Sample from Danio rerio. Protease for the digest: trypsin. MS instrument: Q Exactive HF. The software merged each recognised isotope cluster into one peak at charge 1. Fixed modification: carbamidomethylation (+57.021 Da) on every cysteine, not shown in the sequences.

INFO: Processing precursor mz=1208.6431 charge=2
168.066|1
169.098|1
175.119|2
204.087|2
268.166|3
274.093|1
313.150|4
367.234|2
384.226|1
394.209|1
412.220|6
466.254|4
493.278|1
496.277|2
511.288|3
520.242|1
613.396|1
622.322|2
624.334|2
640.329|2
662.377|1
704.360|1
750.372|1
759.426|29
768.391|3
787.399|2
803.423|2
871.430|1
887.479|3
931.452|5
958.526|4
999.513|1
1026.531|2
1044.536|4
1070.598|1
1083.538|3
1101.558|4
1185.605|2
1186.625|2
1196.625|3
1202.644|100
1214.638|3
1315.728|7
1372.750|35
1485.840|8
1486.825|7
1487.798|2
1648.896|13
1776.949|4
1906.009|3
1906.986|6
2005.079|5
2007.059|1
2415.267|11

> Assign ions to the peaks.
{"175.119": "y1 +R", "466.254": "y4 +GPH", "662.377": "y6 +PV", "759.426": "y7 +P", "887.479": "y8 +Q", "958.526": "y9 +A", "1202.644": "y11 +PF", "1315.728": "y12 +I", "1372.750": "y13 +G", "1485.840": "y14 +L", "1648.896": "y15 +Y", "1776.949": "y16 +Q", "1906.009": "y17 +E", "2005.079": "y18 +V", "313.150": "b4", "412.220": "b5 +V", "511.288": "b6 +V", "640.329": "b7 +E", "768.391": "b8 +Q", "931.452": "b9 +Y", "1044.536": "b10 +L", "1101.558": "b11 +G", "1214.638": "b12 +I", "1185.605": "y11-NH3", "394.209": "b5-H2O", "493.278": "b6-H2O", "622.322": "b7-H2O", "750.372": "b8-H2O", "1026.531": "b10-H2O", "1083.538": "b11-H2O", "1196.625": "b12-H2O", "384.226": "a5", "169.098": "internal-PA", "268.166": "internal-PAV", "367.234": "internal-PAVV", "496.277": "internal-PAVVE", "520.242": "internal-VEQY", "624.334": "internal-PAVVEQ"}

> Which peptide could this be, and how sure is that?
GSPAVVEQYLGIPFAQPPVGPHR (99%)

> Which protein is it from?
Carboxylic ester hydrolase (ces2a, Q08BF1), residues 45 to 67; it is shared, with other genes numbering 1.

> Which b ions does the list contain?
b4, b5, b6, b7, b8, b9, b10, b11 and b12.

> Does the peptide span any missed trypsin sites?
Missed cleavages: none.